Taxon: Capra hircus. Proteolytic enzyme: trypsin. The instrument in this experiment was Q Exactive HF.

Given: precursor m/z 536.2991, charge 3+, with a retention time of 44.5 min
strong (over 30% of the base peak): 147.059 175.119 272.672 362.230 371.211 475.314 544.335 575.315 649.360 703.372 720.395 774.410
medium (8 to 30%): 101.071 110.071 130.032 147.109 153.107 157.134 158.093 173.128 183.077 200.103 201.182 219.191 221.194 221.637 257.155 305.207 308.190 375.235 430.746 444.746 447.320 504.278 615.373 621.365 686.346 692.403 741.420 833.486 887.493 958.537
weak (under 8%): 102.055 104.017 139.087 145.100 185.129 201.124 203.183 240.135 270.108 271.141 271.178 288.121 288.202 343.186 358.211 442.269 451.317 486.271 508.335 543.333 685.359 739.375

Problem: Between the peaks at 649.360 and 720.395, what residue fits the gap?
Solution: The distance between the peaks is 71.035, which fits the residue mass of alanine (A), 71.037.

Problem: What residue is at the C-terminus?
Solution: Arginine, i.e. R.

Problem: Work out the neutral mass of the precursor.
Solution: Using (m/z − 1.00728) × 3, the mass is 1605.875 Da.

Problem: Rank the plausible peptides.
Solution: [+304.2054]-GLC[+71.0371]AIAQAESLR
Reliability: 90%

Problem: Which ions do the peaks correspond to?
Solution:
ion	m/z
immonium Q	101.071
immonium E	102.055
int AI-CO	157.134
y1-NH3	158.093
int SL-CO	173.128
y1	175.119
int AI	185.129
int AQ	200.103
int SL	201.124
int AES-H2O	270.108
int AQA	271.141
y2-NH3	271.178
int AES	288.121
y2	288.202
y6-H2O^2	343.186
y3-NH3	358.211
b1	362.230
y3	375.235
a2	447.320
b2	475.314
y4-H2O	486.271
y4	504.278
y5	575.315
a3	621.365
b3	649.360
y6-H2O	685.359
y6-NH3	686.346
a4	692.403
y6	703.372
b4	720.395
y7	774.410
b5	833.486
y8	887.493
y9	958.537